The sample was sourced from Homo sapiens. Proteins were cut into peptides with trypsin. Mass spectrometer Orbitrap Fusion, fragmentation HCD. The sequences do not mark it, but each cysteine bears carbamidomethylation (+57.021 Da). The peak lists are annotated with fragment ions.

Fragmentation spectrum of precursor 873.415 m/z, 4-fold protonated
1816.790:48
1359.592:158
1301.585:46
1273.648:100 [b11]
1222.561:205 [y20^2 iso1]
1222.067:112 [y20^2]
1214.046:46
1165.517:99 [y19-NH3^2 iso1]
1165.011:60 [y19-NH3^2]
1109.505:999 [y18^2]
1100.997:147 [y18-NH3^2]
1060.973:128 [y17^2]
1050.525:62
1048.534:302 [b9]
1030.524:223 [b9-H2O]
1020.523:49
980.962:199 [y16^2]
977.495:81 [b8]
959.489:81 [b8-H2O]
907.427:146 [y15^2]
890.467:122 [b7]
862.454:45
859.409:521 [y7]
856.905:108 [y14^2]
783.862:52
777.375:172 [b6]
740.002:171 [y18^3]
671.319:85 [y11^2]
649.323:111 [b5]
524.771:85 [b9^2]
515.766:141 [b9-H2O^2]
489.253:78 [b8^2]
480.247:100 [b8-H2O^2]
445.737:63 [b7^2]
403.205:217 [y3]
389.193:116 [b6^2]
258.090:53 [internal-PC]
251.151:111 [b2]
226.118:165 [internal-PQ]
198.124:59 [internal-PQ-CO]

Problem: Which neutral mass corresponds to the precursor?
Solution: The value is 3489.631 Da, the product of (m/z − 1.00728) and 4.

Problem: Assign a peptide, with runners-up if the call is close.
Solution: LHNFHQLSAPQPCFTFSHPNRDPMIDNNR [very strong, 98%]

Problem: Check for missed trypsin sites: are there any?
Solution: Yes; the enzyme missed 1, after R21.

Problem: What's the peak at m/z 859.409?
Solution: The signal at m/z 859.409 corresponds to y7, namely the last 7 residues (PMIDNNR), charge 1+.